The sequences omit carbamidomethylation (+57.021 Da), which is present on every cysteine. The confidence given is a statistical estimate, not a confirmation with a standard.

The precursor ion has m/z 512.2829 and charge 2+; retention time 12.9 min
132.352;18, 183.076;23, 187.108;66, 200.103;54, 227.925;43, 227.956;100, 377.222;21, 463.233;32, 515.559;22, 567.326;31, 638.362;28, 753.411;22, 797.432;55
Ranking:
* AQAPAKAQAPA, near certain
Elemental formula: C44H74N14O14
Error: +0.3 ppm
Share of listed intensity explained: 43%
Bond coverage: 5 of 10
Cleavage: one end was not made by the enzyme
Ion assignments: b2-17 (183.08); y2 (187.11); b2 (200.10); y8^2 (377.22); b6 (567.33); b7 (638.36)

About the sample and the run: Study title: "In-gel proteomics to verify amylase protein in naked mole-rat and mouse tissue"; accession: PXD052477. Species listed for the study: Mus musculus and Heterocephalus glaber. Experimental condition: extract: in-gel tryptic digest. Digest: trypsin. MS/MS on Orbitrap Exploris 480, fragmentation by HCD.